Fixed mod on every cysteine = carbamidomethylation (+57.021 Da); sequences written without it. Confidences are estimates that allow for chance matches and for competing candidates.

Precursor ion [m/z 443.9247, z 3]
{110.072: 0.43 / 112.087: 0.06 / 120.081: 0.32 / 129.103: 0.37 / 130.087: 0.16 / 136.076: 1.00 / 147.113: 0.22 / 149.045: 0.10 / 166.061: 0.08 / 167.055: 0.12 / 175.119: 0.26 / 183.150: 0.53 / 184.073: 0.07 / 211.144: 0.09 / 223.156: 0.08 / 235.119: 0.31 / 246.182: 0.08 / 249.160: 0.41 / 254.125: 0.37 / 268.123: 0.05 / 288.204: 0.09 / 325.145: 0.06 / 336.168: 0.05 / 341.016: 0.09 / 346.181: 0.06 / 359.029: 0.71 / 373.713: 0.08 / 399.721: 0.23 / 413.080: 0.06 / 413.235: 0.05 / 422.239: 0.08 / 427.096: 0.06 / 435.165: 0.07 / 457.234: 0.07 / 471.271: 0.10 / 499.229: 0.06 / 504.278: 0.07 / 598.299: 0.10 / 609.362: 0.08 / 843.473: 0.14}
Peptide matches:
* IYPLPHTYVVK: 0.99
Molecular formula: C66H100N14O15
Cleavages seen: 5 of 10
Observed mass: 1328.752 Da
Order not fixed by the main ion series: I1-L4, T7-V9
Ions assigned: 110.072 [immonium H], 129.103 [y1-H2O], 130.087 [y1-NH3], 136.076 [immonium Y], 147.113 [y1], 246.182 [y2], 249.160 [a2], 336.168 [internal-PHT], 373.713 [y6²⁺], 413.235 [y7-H2O²⁺], 422.239 [y7²⁺], 499.229 [internal-PHTY], 598.299 [internal-PHTYV], 609.362 [y5], 843.473 [y7]

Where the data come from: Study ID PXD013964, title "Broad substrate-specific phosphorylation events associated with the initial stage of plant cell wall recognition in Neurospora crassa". Organism of origin: Neurospora crassa. Sample details: strain: FGSC 2489; genotype: wild type; medium: Vogel's salts, pre-grown on 2% sucrose; treatment: cellobiose; dose: 0.5%; time: 2 minute; extract: IMAC phosphopeptide enrichment. Cleavage enzyme: trypsin. The spectra were recorded on Q Exactive.